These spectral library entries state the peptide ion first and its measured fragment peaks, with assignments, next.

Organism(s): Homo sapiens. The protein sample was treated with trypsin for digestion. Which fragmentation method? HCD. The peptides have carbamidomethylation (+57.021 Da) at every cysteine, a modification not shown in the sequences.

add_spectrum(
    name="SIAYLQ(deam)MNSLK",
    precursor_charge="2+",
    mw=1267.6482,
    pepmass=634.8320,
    mz_values=np.array([101.072, 102.055, 104.053, 110.072, 115.087, 120.081, 129.103, 130.065, 130.087, 136.076, 143.118, 147.113, 159.092, 173.129, 175.119, 183.113, 200.140, 201.124, 207.113, 235.108, 243.134, 244.166, 249.160, 272.160, 337.151, 339.167, 408.224, 436.220, 456.257, 461.272, 592.313, 670.389, 718.376, 721.356, 817.442, 833.455, 834.441, 997.504, 1067.469, 1068.545]),
    intensity_values=np.array([721, 823, 382, 1492, 517, 4185, 2661, 474, 1136, 3318, 467, 1792, 638, 10000, 871, 380, 375, 5186, 1218, 823, 402, 982, 496, 1904, 1155, 1133, 508, 595, 1582, 576, 899, 685, 376, 1869, 359, 717, 2520, 1661, 575, 3074]),
    assignment=["", "", "M immonium", "", "", "", "y1-H2O+", "", "y1-NH3+", "Y immonium", "", "y1+", "", "a2+", "", "b2-H2O+", "", "b2+", "internal AY-CO", "internal AY", "internal LQ(deam)", "a3+", "", "b3+", "", "", "", "", "", "y4+", "y5+", "", "", "y6+", "", "", "y7+", "y8+", "", "y9+"]
)
Probability correct: 99%